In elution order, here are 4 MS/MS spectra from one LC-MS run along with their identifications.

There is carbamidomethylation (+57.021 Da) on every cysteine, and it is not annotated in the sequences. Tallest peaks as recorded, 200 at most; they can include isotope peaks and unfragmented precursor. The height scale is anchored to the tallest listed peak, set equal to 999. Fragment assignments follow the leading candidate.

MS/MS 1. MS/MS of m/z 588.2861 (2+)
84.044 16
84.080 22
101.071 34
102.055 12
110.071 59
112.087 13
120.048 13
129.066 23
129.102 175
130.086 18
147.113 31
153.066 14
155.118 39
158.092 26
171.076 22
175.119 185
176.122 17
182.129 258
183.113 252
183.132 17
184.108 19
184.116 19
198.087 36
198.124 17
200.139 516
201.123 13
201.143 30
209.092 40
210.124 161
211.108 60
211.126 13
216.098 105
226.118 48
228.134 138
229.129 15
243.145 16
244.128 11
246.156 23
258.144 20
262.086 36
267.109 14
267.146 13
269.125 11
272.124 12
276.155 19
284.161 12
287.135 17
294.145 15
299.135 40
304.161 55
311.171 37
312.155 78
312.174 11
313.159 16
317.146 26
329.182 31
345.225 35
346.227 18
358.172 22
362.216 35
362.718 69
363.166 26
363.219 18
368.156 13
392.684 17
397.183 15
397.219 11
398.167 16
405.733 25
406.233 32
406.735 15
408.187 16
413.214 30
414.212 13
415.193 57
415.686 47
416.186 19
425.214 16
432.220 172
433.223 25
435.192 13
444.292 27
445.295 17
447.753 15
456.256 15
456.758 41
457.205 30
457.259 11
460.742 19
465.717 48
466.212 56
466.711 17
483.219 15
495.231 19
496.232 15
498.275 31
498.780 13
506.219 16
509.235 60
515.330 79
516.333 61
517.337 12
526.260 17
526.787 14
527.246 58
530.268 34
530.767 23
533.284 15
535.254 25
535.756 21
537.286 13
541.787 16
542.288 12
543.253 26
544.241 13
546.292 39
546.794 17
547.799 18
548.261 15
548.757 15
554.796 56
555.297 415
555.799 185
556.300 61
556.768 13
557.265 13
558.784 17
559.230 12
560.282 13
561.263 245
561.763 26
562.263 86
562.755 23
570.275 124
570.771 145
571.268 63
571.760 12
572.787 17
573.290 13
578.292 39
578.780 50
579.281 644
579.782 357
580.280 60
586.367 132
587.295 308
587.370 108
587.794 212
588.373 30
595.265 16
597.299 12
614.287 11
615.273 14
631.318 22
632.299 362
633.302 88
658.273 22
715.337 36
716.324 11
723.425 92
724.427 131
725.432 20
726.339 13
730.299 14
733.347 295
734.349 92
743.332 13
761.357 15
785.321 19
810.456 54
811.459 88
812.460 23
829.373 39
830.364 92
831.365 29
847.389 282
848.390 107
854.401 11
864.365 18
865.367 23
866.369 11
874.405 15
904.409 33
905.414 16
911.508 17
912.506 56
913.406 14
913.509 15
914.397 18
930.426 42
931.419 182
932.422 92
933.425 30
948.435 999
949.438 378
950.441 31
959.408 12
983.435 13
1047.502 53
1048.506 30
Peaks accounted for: 84.04 -> imm E-H2O | 101.07 -> a1 | 102.06 -> imm E | 112.09 -> imm R-NH3 | 158.09 -> y1-NH3 | 175.12 -> y1 | 176.12 -> y1+i | 183.11 -> internal-VT-H2O | 184.12 -> internal-VT-H2O+i | 198.09 -> internal-TN-H2O | 200.14 -> a2 | 201.12 -> internal-VT | 201.14 -> a2+i | 210.12 -> b2-H2O | 211.11 -> b2-NH3 | 211.13 -> b2-H2O+i | 216.10 -> internal-TN | 228.13 -> b2 | 287.14 -> y2-NH3 | 299.14 -> internal-TNT-H2O | 304.16 -> y2 | 311.17 -> b3-H2O | 312.16 -> b3-NH3 | 312.17 -> b3-H2O+i | 313.16 -> b3-NH3+i | 317.15 -> internal-TNT | 329.18 -> b3 | 358.17 -> y6-H2O^2 | 414.21 -> y3-H2O | 415.19 -> y3-NH3 | 415.69 -> y7-NH3^2 | 416.19 -> y7-NH3^2+i | 425.21 -> b4-H2O | 432.22 -> y3 | 433.22 -> y3+i | 465.72 -> y8-H2O^2 | 466.21 -> y8-NH3^2 | 466.71 -> y8-NH3^2+i | 526.26 -> b5-H2O | 527.25 -> b5-NH3 | 543.25 -> y4-H2O | 544.24 -> y4-NH3 | 561.26 -> y4 | 562.26 -> y4+i | 579.28 -> precursor-H2O^2 | 579.78 -> precursor-H2O^2+i | 580.28 -> precursor-H2O^2+2i | 597.30 -> b6-H2O | 614.29 -> y5-H2O | 615.27 -> y5-NH3 | 632.30 -> y5 | 633.30 -> y5+i | 715.34 -> y6-H2O | 716.32 -> y6-NH3 | 726.34 -> b7-H2O | 733.35 -> y6 | 734.35 -> y6+i | 829.37 -> y7-H2O | 830.36 -> y7-NH3 | 831.37 -> y7-NH3+i | 847.39 -> y7 | 848.39 -> y7+i | 854.40 -> b8-H2O | 930.43 -> y8-H2O | 931.42 -> y8-NH3 | 932.42 -> y8-NH3+i | 933.43 -> y8-NH3+2i | 948.44 -> y8 | 949.44 -> y8+i | 950.44 -> y8+2i | 983.44 -> b9-H2O | 1047.50 -> y9 | 1048.51 -> y9+i
Putative IDs:
#1 QVTNTAEQER	99%
PTMs: none; Molecular formula: C46H78N16O20; Matched intensity: 59%
Looks chimeric with: GGM(+15.99)TSHAAVVAR/2 at m/z 586.79, with 246.16 -> y2 | 262.09 -> b3 | 345.23 -> y3 | 444.29 -> y4 | 515.33 -> y5 | 586.37 -> y6 | 723.43 -> y7 | 810.46 -> y8 | 911.51 -> y9

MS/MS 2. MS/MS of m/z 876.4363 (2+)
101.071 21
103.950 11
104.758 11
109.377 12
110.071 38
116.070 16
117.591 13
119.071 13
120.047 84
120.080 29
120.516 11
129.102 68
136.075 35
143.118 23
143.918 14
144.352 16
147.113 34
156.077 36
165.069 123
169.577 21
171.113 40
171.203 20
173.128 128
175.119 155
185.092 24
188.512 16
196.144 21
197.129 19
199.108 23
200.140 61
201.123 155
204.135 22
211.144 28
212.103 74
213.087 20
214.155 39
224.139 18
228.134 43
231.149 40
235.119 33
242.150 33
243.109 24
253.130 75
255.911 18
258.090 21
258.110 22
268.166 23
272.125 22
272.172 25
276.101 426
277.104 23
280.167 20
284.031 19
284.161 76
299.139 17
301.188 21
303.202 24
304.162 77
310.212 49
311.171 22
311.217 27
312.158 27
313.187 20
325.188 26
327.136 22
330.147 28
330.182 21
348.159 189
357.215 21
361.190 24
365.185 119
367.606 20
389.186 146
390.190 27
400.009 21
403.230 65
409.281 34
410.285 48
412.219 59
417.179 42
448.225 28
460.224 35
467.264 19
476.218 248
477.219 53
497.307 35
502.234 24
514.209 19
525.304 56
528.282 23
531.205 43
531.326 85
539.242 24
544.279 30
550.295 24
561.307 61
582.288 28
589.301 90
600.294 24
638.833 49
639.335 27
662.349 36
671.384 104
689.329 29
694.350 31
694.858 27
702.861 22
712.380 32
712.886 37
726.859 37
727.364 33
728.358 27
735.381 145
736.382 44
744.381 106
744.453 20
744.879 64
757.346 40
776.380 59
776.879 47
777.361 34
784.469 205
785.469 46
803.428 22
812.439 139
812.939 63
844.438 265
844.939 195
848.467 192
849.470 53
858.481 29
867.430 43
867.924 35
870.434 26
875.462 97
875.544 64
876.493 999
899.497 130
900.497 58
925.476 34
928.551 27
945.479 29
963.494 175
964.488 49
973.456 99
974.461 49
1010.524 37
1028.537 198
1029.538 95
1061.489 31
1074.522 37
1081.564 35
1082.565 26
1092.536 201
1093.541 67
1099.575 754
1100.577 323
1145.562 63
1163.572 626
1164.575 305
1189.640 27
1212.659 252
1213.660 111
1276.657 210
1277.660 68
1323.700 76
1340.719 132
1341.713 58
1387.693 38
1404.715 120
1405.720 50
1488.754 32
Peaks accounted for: 101.07 -> imm Q | 173.13 -> a2 | 175.12 -> y1 | 201.12 -> b2 | 284.16 -> b3-CH4SO | 304.16 -> y2 | 313.19 -> internal-QIA | 330.15 -> b3-H2O | 348.16 -> b3 | 357.22 -> internal-KVE | 389.19 -> internal-LM(+15.99)Q | 390.19 -> internal-LM(+15.99)Q+i | 403.23 -> y3 | 412.22 -> b4-CH4SO | 448.23 -> a4 | 460.22 -> internal-M(+15.99)QIA | 476.22 -> b4 | 477.22 -> b4+i | 525.30 -> b5-CH4SO | 531.33 -> y4 | 550.30 -> y10-CH4SO^2 | 561.31 -> a5 | 582.29 -> y10^2 | 589.30 -> b5 | 638.83 -> y11^2 | 639.34 -> y11^2+i | 671.38 -> y6-CH4SO | 694.35 -> y12-NH3^2 | 694.86 -> y12-NH3^2+i | 702.86 -> y12^2 | 735.38 -> y6 | 736.38 -> y6+i | 744.38 -> y13-CH4SO^2 | 744.88 -> y13-CH4SO^2+i | 776.38 -> y13^2 | 776.88 -> y13^2+i | 784.47 -> y7-CH4SO | 785.47 -> y7-CH4SO+i | 844.44 -> precursor-CH4SO^2 | 844.94 -> precursor-CH4SO^2+i | 848.47 -> y7 | 849.47 -> y7+i | 867.43 -> precursor-H2O^2 | 867.92 -> precursor-H2O^2+i | 899.50 -> y8-CH4SO | 900.50 -> y8-CH4SO+i | 945.48 -> y8-H2O | 963.49 -> y8 | 1028.54 -> y9-CH4SO | 1029.54 -> y9-CH4SO+i | 1074.52 -> b10 | 1092.54 -> y9 | 1093.54 -> y9+i | 1099.58 -> y10-CH4SO | 1100.58 -> y10-CH4SO+i | 1145.56 -> y10-H2O | 1163.57 -> y10 | 1164.58 -> y10+i | 1212.66 -> y11-CH4SO | 1213.66 -> y11-CH4SO+i | 1276.66 -> y11 | 1277.66 -> y11+i | 1340.72 -> y12-CH4SO | 1341.71 -> y12-CH4SO+i | 1387.69 -> y12-NH3 | 1404.72 -> y12 | 1405.72 -> y12+i
Putative IDs:
#1 SLM(+15.99)QIAEDLGM(+15.99)KVER	99%
PTMs: oxidation on M3 and oxidation on M11; Molecular formula: C72H126N20O26S2; Matched intensity: 61%

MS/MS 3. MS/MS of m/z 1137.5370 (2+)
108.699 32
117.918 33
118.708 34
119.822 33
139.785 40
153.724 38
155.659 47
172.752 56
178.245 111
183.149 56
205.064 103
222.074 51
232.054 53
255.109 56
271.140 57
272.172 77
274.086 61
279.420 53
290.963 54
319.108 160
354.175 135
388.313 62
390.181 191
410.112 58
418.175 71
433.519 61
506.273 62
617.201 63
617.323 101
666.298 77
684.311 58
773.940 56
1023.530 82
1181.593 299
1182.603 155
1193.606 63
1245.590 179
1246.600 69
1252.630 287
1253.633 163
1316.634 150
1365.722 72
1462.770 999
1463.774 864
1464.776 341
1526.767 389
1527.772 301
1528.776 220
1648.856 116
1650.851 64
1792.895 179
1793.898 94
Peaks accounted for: 205.06 -> b2 | 255.11 -> b4-CH4SO | 271.14 -> internal-GGGV | 272.17 -> y2 | 319.11 -> b4 | 354.18 -> b5-CH4SO | 390.18 -> a5 | 418.18 -> b5 | 506.27 -> y4 | 684.31 -> b8-CH4SO | 1023.53 -> y9-CH4SO | 1181.59 -> y11-CH4SO | 1182.60 -> y11-CH4SO+i | 1245.59 -> y11 | 1246.60 -> y11+i | 1252.63 -> y12-CH4SO | 1253.63 -> y12-CH4SO+i | 1316.63 -> y12 | 1365.72 -> y13-CH4SO | 1462.77 -> y14-CH4SO | 1463.77 -> y14-CH4SO+i | 1464.78 -> y14-CH4SO+2i | 1526.77 -> y14 | 1527.77 -> y14+i | 1528.78 -> y14+2i | 1648.86 -> y15-CH4SO | 1792.90 -> y17-CH4SO | 1793.90 -> y17-CH4SO+i
Putative IDs:
#1 M(+15.99)GGGVGSWPIAGTAVYM(+15.99)TAYPR	90%
PTMs: oxidation on M1 and oxidation on M17; Molecular formula: C101H152N26O30S2; Matched intensity: 81%; Protein's organism: Prevotella intermedia

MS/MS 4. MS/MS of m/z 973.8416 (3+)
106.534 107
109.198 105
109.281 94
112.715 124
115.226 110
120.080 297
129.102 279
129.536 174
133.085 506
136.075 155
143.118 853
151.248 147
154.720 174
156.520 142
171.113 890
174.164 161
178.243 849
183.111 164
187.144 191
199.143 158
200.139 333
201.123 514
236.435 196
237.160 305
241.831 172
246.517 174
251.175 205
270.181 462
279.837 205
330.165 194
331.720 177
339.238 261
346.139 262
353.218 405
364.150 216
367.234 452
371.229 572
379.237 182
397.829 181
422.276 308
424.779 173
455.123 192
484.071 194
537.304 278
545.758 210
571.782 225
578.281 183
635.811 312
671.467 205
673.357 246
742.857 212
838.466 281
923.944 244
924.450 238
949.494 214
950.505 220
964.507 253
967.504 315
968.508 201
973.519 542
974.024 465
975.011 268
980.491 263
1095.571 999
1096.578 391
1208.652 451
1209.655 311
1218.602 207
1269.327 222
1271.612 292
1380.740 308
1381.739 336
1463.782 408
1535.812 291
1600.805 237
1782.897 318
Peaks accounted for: 120.08 -> imm F | 129.10 -> y1-H2O | 143.12 -> a2 | 171.11 -> b2 | 270.18 -> b3 | 330.17 -> internal-TLD | 346.14 -> internal-DTF-H2O | 353.22 -> b4-H2O | 364.15 -> internal-DTF | 371.23 -> b4 | 422.28 -> y3 | 537.30 -> y4 | 838.47 -> y7 | 923.94 -> y17^2 | 924.45 -> y17^2+i | 949.49 -> y8-H2O | 950.51 -> y8-H2O+i | 967.50 -> y8 | 968.51 -> y8+i | 980.49 -> y18^2 | 1095.57 -> y10 | 1096.58 -> y10+i | 1208.65 -> y11 | 1209.66 -> y11+i | 1218.60 -> y22^2 | 1380.74 -> y13 | 1381.74 -> y13+i | 1463.78 -> y14-CH4SO | 1782.90 -> y17-CH4SO
Putative IDs:
#1 GIVTLDTFLLTM(+15.99)AM(+15.99)TALGAETSIDKFK	99%
PTMs: oxidation on M12 and oxidation on M14; Molecular formula: C130H215N29O42S2; Matched intensity: 48%

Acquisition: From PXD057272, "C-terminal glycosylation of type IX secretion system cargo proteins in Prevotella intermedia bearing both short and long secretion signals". The sample was obtained from Prevotella intermedia ATCC 25611 = DSM 20706. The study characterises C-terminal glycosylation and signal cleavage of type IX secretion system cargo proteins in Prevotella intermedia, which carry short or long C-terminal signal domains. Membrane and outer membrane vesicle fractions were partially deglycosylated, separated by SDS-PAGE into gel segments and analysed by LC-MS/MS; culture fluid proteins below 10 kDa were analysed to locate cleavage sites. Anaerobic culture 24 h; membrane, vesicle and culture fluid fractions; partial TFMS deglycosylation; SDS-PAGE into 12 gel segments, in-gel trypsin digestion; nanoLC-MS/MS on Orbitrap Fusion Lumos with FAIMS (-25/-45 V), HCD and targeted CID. Recorded for this sample: strain: ATCC 25611; medium: brain-heart infusion and tryptic soy broth with hemin, vitamin K and cysteine; time: 24 h growth. The digestion used trypsin. Instrument used: Orbitrap Fusion Lumos.